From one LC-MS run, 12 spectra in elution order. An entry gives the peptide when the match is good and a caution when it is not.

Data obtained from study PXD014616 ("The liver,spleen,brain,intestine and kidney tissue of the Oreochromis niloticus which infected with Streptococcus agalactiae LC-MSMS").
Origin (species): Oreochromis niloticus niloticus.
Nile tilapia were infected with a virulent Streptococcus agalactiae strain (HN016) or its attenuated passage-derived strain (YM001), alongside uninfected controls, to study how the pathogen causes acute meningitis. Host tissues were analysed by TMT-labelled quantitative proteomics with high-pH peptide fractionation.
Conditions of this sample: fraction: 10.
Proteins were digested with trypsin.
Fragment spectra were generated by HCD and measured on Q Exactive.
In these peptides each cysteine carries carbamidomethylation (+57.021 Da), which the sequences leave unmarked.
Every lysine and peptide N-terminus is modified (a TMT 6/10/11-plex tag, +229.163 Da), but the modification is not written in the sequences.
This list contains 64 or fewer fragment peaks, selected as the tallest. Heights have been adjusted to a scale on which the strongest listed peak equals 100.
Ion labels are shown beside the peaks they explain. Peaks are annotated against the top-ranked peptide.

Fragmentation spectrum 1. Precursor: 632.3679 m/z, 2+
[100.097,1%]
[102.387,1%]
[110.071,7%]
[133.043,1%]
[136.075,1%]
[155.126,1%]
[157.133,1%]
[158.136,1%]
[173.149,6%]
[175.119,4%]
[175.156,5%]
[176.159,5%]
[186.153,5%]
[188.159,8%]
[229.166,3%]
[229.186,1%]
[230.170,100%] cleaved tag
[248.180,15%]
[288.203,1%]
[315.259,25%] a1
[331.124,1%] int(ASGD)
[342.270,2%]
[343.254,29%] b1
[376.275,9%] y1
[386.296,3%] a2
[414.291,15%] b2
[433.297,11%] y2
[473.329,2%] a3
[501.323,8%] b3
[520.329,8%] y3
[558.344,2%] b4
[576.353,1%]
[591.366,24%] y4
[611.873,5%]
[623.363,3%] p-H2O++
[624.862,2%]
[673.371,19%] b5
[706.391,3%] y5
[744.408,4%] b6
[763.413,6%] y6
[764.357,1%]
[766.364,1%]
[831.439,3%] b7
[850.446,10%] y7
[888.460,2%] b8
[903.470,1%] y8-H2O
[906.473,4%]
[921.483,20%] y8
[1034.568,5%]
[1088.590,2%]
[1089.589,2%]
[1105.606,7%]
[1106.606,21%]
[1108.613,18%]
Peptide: IASGDASGK [moderate]; else LASGDASGK [very low]
The sequence fits with Ile and with Leu.

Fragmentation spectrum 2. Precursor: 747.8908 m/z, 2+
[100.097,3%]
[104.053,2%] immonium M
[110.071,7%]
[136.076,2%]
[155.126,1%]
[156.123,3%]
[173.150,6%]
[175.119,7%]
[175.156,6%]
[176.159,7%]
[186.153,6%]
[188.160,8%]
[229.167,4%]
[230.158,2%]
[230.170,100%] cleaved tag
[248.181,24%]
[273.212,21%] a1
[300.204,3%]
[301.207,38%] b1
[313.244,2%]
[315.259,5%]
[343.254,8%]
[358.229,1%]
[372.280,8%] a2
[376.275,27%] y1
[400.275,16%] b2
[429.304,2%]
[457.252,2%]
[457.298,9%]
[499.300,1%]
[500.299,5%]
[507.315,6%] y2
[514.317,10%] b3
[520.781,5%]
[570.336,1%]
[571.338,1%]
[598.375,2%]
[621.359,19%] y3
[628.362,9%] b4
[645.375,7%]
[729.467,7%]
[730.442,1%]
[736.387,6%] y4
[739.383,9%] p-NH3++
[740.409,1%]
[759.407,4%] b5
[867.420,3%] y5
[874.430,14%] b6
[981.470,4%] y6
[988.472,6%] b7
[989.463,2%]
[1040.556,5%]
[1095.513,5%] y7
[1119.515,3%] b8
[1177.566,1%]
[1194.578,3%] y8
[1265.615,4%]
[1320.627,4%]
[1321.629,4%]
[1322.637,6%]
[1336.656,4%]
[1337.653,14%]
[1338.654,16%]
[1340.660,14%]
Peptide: AVNNMDNMK [very high]

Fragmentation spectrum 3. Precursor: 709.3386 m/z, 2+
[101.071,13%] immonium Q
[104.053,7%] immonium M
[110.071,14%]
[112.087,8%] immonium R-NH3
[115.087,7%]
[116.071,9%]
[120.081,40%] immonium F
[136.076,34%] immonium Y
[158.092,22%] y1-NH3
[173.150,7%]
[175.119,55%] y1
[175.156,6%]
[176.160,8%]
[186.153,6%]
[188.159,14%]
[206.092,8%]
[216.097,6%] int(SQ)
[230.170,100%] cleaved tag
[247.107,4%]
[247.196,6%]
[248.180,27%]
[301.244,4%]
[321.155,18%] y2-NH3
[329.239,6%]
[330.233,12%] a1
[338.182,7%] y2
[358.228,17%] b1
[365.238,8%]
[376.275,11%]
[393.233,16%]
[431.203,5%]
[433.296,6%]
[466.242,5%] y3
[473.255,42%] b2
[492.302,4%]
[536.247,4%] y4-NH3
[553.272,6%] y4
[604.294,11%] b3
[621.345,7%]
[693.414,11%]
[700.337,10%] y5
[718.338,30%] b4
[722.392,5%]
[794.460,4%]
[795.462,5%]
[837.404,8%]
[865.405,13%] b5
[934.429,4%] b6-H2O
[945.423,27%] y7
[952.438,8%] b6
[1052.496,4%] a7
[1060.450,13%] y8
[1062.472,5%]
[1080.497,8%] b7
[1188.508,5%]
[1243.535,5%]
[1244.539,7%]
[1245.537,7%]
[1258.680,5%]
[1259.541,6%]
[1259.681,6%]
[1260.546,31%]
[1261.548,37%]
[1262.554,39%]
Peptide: QDMNFSQYR [very high]

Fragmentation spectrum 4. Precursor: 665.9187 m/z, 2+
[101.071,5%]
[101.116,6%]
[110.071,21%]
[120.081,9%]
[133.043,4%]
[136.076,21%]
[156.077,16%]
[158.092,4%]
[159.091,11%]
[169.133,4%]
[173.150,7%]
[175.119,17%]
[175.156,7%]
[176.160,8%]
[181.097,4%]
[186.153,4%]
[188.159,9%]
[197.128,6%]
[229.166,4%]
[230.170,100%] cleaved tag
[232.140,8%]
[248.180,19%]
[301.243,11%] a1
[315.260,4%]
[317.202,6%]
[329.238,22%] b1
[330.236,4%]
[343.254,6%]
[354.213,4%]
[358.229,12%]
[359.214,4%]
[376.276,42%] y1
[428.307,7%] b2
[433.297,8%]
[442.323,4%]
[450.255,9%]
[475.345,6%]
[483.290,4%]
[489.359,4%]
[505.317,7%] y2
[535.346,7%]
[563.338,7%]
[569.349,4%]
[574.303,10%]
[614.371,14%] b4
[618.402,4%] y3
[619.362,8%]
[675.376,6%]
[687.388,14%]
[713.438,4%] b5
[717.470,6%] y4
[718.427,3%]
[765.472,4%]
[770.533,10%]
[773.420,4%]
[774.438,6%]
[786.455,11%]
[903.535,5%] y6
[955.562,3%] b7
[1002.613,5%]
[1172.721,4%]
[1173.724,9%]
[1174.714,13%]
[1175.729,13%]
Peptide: VVADVLEK [very high]
Probable second peptide in the scan: ASGEIVYCGLVNEK (3+, m/z 666.36): 574.303 b4, 619.362 y3, 687.388 b5, 718.427 y4, 786.455 b6

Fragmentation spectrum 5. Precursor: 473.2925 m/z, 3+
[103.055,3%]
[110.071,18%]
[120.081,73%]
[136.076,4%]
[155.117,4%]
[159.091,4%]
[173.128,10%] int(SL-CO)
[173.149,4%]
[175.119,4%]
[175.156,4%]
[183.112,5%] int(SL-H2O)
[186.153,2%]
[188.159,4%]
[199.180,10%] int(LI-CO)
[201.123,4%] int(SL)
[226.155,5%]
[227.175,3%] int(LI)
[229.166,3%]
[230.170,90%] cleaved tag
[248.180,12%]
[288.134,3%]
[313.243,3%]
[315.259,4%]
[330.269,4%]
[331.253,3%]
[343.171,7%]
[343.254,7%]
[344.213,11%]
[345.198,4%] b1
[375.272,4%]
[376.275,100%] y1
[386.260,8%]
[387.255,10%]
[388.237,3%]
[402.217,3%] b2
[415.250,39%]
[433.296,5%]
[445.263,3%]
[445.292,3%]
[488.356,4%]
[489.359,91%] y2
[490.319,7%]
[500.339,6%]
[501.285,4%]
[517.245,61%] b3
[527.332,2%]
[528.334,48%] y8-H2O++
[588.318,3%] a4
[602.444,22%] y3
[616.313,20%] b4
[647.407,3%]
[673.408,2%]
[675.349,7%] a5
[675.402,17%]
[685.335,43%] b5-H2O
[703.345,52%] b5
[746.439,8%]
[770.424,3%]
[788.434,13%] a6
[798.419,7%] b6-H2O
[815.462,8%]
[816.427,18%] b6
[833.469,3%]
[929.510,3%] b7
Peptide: DGDVSLILK [very high]

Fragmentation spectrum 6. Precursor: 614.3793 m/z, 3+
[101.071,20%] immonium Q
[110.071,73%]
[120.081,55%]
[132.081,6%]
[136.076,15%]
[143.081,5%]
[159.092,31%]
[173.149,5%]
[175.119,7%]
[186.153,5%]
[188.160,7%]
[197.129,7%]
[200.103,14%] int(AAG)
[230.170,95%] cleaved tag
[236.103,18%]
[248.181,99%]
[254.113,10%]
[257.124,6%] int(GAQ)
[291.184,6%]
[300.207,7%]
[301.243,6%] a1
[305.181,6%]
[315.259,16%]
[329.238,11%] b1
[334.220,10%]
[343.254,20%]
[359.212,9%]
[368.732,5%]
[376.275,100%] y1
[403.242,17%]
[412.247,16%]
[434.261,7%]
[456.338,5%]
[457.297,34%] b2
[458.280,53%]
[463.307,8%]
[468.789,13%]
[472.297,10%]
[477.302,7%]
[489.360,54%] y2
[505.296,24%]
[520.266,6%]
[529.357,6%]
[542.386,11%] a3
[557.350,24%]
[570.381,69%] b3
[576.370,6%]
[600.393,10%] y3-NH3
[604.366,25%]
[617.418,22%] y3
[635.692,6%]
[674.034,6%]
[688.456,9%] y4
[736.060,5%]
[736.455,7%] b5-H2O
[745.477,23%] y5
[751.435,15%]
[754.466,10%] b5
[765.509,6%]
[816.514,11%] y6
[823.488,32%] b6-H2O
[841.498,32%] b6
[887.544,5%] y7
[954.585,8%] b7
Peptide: VQLPSSLAAGAQLK [very high]

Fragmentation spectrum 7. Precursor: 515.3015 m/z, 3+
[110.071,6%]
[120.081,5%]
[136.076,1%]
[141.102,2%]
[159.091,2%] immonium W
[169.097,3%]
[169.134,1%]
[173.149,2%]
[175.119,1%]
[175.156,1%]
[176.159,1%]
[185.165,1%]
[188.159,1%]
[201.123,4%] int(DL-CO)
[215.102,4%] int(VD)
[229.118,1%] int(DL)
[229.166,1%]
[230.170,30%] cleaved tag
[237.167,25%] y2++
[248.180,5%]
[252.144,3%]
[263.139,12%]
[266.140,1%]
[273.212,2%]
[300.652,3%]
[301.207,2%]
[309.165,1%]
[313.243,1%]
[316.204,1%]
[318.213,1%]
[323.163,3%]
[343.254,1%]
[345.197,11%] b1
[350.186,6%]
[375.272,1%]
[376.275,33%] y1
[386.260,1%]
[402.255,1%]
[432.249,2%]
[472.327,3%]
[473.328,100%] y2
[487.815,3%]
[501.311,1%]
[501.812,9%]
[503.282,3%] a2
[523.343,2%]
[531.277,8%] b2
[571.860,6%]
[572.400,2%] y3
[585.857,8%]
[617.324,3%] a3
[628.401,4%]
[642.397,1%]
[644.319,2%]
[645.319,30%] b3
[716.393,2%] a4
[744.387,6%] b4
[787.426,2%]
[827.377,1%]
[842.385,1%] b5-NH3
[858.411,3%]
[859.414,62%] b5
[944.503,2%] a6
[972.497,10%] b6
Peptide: DWNVDLVPK [very high]

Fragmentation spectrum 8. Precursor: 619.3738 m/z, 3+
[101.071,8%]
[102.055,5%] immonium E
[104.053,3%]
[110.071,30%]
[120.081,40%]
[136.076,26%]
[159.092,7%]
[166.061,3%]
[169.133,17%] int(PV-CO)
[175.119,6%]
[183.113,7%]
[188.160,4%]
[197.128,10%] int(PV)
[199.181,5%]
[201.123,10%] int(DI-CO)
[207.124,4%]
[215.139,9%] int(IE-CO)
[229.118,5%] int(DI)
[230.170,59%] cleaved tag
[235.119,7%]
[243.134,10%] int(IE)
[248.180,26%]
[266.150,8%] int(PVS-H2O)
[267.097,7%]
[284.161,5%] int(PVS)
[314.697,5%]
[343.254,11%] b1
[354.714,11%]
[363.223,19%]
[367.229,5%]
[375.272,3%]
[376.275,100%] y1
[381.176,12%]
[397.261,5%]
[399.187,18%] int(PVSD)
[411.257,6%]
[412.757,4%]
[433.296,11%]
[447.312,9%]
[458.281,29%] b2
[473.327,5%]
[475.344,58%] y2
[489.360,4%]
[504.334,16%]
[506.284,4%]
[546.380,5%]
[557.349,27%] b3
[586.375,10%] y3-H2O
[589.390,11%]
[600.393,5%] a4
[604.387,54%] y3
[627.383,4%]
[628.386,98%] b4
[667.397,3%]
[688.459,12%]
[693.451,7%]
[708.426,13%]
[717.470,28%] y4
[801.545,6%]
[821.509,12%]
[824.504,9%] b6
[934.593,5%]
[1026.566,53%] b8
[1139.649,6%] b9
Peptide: LDVAPVSDIIEVK [very high]

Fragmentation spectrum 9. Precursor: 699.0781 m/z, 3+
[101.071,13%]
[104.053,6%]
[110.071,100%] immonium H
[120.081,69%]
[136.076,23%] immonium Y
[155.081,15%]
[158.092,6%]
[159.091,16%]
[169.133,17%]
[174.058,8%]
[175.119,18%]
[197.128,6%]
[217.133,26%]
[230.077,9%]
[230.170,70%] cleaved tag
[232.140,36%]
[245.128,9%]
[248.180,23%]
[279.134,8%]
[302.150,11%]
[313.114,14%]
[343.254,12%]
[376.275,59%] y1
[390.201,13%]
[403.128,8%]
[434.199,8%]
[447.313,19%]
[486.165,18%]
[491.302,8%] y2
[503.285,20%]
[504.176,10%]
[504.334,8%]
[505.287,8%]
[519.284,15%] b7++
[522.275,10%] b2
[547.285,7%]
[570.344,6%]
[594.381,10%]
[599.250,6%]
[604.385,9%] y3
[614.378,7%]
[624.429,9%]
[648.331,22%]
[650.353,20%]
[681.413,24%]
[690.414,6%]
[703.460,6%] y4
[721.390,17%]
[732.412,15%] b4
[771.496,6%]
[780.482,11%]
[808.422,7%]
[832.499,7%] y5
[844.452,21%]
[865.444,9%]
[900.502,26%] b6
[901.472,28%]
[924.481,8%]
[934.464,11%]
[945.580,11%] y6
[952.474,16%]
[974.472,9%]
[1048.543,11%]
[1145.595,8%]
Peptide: EYPLPAHILEVIDK [very high]
Probable second peptide in the scan: CLFASGSPFGPVTLSDGR (3+, m/z 699.69): 175.119 y1, 232.140 y2, 434.199 y4, 503.285 b2, 547.285 y5, 648.331 y6, 650.353 b3, 721.390 b4, 808.422 b5, 844.452 y8, 865.444 b6, 901.472 y9, 952.474 b7, 1048.543 y10, 1145.595 y11

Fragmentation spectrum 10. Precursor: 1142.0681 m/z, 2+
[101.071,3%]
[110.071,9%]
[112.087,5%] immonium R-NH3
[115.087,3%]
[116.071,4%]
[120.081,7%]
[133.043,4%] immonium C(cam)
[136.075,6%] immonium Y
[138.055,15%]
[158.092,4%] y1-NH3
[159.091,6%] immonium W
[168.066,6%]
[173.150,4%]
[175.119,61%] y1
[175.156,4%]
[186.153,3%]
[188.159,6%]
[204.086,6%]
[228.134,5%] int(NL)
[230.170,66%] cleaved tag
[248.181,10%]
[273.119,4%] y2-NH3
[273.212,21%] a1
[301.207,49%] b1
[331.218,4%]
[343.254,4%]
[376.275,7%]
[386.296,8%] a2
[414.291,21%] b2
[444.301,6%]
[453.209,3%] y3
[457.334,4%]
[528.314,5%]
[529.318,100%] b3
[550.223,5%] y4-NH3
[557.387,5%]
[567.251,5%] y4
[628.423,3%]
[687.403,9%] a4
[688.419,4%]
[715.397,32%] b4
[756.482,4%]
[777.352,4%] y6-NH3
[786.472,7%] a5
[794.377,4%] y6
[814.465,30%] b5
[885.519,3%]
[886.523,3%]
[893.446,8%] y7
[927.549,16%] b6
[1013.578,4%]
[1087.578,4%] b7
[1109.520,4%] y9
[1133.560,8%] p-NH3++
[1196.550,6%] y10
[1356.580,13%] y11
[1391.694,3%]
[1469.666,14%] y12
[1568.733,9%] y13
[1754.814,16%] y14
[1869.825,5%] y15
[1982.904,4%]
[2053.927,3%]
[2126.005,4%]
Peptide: ALDWVICSSEVNLNYDR [very high]

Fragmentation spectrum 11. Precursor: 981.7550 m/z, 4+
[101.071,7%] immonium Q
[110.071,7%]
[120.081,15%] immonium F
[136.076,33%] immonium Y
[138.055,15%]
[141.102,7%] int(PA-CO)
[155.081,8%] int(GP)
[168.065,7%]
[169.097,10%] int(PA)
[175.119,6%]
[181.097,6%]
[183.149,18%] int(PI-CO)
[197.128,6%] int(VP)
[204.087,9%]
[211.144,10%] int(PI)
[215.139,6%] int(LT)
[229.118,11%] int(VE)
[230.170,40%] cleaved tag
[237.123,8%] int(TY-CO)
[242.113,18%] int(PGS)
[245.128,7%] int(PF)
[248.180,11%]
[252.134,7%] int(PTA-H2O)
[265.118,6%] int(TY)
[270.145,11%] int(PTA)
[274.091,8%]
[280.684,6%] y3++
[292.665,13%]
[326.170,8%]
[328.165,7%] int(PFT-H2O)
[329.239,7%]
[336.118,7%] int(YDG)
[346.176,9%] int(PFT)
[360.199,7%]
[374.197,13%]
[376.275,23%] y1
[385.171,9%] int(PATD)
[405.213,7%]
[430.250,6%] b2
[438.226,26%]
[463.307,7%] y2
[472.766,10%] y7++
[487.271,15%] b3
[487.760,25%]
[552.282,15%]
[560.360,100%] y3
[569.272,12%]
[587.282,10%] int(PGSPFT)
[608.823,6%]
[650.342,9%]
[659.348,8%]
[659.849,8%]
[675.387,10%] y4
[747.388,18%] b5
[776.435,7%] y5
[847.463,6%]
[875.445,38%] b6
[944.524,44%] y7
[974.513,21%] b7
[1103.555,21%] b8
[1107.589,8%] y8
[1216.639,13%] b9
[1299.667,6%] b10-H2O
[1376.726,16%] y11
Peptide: EAGPYQVELTYDGVPIPGSPFTPTAYPATDPSK [very high]

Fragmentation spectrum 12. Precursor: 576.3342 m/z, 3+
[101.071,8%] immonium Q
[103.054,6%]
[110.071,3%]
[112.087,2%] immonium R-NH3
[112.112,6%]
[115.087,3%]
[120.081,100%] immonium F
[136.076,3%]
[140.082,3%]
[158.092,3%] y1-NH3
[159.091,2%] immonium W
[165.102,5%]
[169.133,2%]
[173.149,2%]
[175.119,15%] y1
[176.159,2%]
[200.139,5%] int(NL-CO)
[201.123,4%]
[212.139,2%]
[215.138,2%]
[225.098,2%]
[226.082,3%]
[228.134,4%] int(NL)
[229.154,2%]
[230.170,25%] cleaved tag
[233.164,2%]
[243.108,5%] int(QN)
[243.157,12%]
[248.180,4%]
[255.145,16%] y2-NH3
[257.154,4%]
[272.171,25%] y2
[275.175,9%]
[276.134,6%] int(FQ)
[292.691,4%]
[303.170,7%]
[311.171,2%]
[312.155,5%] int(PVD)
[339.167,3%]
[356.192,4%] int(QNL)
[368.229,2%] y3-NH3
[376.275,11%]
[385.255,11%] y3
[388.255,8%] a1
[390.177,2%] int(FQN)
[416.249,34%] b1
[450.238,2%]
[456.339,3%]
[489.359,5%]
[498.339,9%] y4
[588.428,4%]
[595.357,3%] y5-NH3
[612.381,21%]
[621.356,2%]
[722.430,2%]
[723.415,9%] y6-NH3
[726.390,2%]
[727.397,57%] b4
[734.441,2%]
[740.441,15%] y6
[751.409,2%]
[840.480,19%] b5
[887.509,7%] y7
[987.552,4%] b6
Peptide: WPVDLFQNLLPR [very high]